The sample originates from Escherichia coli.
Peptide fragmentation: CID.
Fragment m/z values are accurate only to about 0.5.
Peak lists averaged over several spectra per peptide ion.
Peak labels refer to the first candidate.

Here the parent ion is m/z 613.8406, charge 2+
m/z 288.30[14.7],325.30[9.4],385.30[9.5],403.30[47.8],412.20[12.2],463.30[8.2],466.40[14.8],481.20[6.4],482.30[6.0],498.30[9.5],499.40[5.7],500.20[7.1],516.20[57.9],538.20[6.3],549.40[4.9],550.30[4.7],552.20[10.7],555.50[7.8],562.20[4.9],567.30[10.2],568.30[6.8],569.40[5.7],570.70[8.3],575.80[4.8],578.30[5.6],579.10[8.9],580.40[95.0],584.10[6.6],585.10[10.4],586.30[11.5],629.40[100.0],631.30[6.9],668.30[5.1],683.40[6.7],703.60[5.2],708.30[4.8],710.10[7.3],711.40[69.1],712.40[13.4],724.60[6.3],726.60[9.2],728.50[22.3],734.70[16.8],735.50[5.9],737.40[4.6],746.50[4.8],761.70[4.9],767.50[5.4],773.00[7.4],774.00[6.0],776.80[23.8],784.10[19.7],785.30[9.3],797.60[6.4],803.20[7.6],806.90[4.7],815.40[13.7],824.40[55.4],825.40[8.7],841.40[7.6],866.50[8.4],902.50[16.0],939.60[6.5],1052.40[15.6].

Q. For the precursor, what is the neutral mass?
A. 1225.667 Da; that is (m/z − 1.00728) times 2.

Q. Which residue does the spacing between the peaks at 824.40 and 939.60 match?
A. That is a gap of 115.20, so it matches aspartate (D) (residue mass 115.03).

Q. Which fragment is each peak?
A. y2 +LR = 288.30 | y3 +D = 403.30 | y4 +I = 516.20 | y5 +I = 629.40 | y6 +V = 728.50 | y7 +S = 815.40 | y8 +S = 902.50 | b3 +Q(pyro)NV = 325.30 | b4 +S = 412.20 | b7 +SVI = 711.40 | b8 +I = 824.40 | b9 +D = 939.60 | b10 +L = 1052.40 | y3-H2O = 385.30 | y4-H2O = 498.30 | y7-H2O = 797.60 | b5-H2O = 481.20 | b6-H2O = 580.40 | a7 = 683.40 | b7 M+1 = 712.40 | b8 M+1 = 825.40

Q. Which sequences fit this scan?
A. Q(pyro)NVSSVIIDLR [secure, 99%]